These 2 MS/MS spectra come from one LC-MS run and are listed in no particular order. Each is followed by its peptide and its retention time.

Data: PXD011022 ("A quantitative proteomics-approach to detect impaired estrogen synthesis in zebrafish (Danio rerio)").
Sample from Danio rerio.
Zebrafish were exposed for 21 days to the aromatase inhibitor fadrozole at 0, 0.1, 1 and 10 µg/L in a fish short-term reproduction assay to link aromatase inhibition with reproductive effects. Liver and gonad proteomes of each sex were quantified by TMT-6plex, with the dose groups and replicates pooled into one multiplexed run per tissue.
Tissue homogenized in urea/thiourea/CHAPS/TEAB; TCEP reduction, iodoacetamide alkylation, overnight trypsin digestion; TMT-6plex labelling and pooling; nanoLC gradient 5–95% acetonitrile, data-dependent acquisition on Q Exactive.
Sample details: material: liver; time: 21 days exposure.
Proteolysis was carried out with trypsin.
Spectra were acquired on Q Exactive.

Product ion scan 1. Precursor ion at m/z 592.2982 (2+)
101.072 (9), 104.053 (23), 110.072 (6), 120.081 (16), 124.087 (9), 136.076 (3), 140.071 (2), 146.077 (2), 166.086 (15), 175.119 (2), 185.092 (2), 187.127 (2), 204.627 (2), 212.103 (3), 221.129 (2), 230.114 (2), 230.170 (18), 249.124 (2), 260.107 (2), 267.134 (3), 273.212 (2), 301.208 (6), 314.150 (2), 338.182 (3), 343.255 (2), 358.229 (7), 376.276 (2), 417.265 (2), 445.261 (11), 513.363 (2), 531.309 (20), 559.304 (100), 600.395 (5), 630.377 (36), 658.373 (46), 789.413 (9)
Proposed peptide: [TMT6plex]-AGSNVMQTF
How sure: 0.99
Next best: n/a
Peak identities: {"Imm-Q": 101.072, "Imm-M": 104.053, "Imm-F": 120.081, "y1": 166.086, "internal QT-H2O": 212.103, "internal QT": 230.114, "tag ion": 230.170, "y2-H2O": 249.124, "internal MQ": 260.107, "y2": 267.134, "a1": 273.212, "b1": 301.208, "b2": 358.229, "a3": 417.265, "b3": 445.261, "a4": 531.309, "b4": 559.304, "a5": 630.377, "b5": 658.373, "b6": 789.413}
tR = 41.0 min

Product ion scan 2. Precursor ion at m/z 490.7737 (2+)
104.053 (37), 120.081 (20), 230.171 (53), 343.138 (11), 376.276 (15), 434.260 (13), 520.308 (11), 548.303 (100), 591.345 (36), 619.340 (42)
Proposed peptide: [TMT6plex]-GFNAVML
How sure: 0.90
Next best: n/a
Peak identities: {"Imm-M": 104.053, "Imm-F": 120.081, "tag ion": 230.171, "b2": 434.260, "a3": 520.308, "b3": 548.303, "a4": 591.345, "b4": 619.340}
tR = 76.4 min